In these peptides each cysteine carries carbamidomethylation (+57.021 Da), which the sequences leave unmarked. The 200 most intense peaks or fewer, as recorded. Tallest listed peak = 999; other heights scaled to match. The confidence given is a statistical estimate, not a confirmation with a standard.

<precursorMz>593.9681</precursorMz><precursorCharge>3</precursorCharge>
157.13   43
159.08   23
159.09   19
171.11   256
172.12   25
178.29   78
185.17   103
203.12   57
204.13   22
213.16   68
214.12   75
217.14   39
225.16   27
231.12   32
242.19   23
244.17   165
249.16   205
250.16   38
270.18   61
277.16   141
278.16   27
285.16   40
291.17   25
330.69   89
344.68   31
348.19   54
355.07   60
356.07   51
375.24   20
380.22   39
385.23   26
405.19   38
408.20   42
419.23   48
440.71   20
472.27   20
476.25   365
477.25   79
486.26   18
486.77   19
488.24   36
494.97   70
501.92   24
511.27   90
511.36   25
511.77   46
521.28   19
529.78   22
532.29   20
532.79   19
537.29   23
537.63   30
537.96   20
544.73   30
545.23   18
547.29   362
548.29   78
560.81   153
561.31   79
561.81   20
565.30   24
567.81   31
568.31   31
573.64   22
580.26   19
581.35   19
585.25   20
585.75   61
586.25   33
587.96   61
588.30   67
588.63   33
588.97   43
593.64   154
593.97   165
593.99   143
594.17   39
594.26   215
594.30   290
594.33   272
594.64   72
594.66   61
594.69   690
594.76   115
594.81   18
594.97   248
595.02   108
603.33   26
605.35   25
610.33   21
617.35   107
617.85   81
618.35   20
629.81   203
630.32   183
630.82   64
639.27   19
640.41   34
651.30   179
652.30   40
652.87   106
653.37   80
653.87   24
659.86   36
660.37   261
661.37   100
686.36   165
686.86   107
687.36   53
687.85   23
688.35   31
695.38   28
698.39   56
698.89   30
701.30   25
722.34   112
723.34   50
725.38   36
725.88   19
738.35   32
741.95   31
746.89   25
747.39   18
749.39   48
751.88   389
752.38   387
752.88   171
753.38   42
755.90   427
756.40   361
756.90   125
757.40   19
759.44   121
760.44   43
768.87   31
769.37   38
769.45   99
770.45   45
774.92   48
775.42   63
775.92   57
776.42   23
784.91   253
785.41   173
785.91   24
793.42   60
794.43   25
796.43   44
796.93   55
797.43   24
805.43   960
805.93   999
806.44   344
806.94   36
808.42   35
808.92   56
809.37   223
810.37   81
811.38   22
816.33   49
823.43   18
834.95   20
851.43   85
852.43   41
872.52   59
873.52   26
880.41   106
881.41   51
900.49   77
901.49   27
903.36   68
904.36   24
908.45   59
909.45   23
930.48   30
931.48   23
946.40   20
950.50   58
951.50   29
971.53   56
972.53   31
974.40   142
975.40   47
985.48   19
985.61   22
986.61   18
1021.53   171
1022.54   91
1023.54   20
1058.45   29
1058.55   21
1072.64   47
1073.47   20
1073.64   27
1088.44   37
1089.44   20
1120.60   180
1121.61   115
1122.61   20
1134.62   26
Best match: VKGLIEEMASAYEDPK - 0.90
PTMs: none; Molecular formula: C78H126N18O27S; Error: +3.6 ppm; Intensity explained: 12%; Bond coverage: 9 of 15; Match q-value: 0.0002; Taxon: Escherichia coli; Order not fixed by the main ion series: V1-I5, E13-D14, P15-K16
Marked peaks: 809.37 (y7), 651.30 (y5), 244.17 (y2), 593.97 (parent+++), 722.34 (y6), 880.41 (y8), 769.45 (b7), 810.37 (y7 isotope), 900.49 (b8), 588.30 (parent-H2O+++ isotope), 587.96 (parent-H2O+++), 971.53 (b9), 881.41 (y8 isotope), 723.34 (y6 isotope), 770.45 (b7 isotope), 588.97 (parent-H2O+++ 3rd isotope), 652.30 (y5 isotope), 405.19 (y7++), 769.37 (b14++ isotope), 488.24 (y4), 640.41 (b6), 588.63 (parent-H2O+++ 2nd isotope), 768.87 (b14++), 972.53 (b9 isotope), 901.49 (b8 isotope), 385.23 (b7++), 511.36 (b5), 565.30 (b11++), 811.38 (y7 2nd isotope), 529.78 (b10++), 1058.55 (b10), 440.71 (y8++), 486.77 (b9++ isotope), 486.26 (b9++)
Probable co-eluting peptide: YLMIGAAEHGFVDTVR, charge 3, m/z 593.64; its peaks: 277.16 (b2), 375.24 (y3), 408.20 (b3), 521.28 (b4), 793.42 (y7), 930.48 (y8)

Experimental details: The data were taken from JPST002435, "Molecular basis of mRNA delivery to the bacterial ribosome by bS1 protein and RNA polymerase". This sample is of Escherichia coli origin. Sample conditions: fraction: peptide SEC fraction 9. The digesting enzyme was trypsin. Mass spectrometer Orbitrap Fusion Lumos, fragmentation HCD.